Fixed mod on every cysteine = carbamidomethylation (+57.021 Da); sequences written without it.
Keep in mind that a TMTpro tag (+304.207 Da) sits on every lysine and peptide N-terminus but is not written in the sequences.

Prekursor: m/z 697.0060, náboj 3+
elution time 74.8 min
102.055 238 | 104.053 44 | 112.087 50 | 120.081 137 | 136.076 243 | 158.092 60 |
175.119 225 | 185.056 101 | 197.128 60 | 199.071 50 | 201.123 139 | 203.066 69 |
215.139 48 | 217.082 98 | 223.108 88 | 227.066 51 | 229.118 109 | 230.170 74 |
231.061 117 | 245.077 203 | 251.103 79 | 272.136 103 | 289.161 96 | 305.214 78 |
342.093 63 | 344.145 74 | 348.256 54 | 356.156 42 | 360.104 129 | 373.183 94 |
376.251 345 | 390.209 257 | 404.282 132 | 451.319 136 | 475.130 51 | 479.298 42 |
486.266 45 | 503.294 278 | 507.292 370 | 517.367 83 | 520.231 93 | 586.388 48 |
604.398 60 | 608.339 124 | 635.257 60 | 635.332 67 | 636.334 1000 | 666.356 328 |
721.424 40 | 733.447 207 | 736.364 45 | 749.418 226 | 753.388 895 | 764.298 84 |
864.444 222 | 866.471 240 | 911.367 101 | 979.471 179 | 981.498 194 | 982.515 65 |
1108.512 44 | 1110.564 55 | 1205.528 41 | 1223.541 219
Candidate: AMELDDEDISYLTNR (prob. 65%); or AMEIDDEDISYITNR (prob. 35%)
The I/L forms fit the peaks equally well.
Annotated peaks, taking the likeliest candidate:
102.055,E immonium
104.053,M immonium
112.087,R-NH3 immonium
136.076,Y immonium
158.092,y1-NH3
175.119,y1
197.128,internal LT-H2O
201.123,internal IS
203.066,internal DD-CO
215.139,internal LT
217.082,internal DE-CO
223.108,internal SY-CO
227.066,internal DE-H2O
229.118,internal LD
231.061,internal DD
245.077,internal DE
251.103,internal SY
272.136,y2-NH3
289.161,y2
305.214,whole tag
342.093,internal DDE-H2O
344.145,internal LDD
348.256,a1
360.104,internal DDE
373.183,y3-NH3
376.251,b1
390.209,y3
475.130,internal DDED
479.298,a2
486.266,y4-NH3
503.294,y4
507.292,b2
608.339,a3
636.334,b3
666.356,y5
721.424,a4
736.364,y6-NH3
749.418,b4
753.388,y6
864.444,b5
866.471,y7
979.471,b6
981.498,y8
1108.512,b7
1205.528,b8-H2O
1223.541,b8
Probably co-isolated: VISELGDSAFEDQCGR (3+), giving b2 517.367, y4 520.231, b3 604.398, y5 635.257, y6 764.298, y7 911.367

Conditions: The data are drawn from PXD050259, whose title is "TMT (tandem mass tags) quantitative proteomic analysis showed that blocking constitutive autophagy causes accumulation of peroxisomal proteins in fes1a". The origin of the sample is Arabidopsis thaliana. Recorded for this sample: material: seedlings; medium: MS solid medium. The protein sample was treated with trypsin for digestion. Fragmentation: HCD; instrument: Q Exactive HF.